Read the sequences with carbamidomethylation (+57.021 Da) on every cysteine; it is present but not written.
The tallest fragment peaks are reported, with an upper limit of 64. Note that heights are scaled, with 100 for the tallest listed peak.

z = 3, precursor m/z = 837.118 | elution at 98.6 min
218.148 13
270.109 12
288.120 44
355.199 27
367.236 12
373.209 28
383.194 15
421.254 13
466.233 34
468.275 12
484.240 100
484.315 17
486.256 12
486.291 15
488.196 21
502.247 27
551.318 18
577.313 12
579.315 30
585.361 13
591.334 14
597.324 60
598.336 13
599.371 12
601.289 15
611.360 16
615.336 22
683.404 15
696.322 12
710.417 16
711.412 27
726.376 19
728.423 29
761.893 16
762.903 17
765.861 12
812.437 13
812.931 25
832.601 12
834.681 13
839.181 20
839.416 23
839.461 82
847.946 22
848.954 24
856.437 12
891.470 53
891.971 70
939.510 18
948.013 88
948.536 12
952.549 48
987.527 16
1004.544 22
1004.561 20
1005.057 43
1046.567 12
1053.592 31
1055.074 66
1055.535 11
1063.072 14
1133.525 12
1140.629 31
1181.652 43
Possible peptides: no confident match

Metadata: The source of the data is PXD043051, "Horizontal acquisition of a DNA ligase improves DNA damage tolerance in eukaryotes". The material is from Adineta vaga. Sample details: material: whole animal soluble protein extract. The digestion used trypsin. The experiment used timsTOF Pro as its mass spectrometer.